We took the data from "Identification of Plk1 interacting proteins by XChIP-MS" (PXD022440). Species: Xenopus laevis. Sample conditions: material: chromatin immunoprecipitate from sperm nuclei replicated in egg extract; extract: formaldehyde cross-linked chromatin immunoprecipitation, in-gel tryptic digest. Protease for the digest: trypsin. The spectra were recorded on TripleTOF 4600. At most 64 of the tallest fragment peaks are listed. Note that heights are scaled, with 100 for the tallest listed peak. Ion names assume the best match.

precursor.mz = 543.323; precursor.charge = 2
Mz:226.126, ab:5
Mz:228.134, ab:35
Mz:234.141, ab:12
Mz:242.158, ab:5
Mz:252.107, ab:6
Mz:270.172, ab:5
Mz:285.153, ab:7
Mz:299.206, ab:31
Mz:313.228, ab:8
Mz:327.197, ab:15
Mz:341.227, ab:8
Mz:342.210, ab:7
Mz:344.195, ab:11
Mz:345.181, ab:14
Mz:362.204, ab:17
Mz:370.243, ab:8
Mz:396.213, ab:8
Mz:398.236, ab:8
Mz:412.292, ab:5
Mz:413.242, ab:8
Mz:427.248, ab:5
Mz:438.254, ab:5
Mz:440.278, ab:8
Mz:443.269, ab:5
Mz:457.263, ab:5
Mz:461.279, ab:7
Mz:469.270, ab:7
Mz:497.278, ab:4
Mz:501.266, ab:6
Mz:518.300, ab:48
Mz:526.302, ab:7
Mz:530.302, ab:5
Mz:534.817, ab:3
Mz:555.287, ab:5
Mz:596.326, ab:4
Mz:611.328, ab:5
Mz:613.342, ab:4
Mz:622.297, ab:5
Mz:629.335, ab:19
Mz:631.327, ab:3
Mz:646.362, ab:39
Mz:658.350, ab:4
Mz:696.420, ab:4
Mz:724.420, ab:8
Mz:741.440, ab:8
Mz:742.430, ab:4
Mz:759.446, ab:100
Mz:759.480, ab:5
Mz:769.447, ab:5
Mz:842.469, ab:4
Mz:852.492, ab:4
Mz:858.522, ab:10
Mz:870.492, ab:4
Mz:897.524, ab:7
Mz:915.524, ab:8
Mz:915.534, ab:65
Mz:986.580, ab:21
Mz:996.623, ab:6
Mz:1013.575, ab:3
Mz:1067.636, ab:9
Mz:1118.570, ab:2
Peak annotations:
* 234.141 = y2
* 362.204 = y3
* 461.279 = y4
* 518.300 = y5
* 646.362 = y6
* 759.446 = y7
* 915.524 = y9
* 986.580 = y10
* 228.134 = b3
* 327.197 = b4
* 440.278 = b5
* 852.492 = b9
* 344.195 = y3-H2O
* 345.181 = y3-NH3
* 443.269 = y4-H2O
* 501.266 = y5-NH3
* 629.335 = y6-NH3
* 741.440 = y7-H2O
* 897.524 = y9-H2O
* 299.206 = a4
* 412.292 = a5
* 285.153 = int. QGV
* 398.236 = int. GVLQ
Best candidate: VAGVLQGVQSK
Assignment confidence: 99%
Molecular formula: C47H84N14O15
Intensity explained: 62%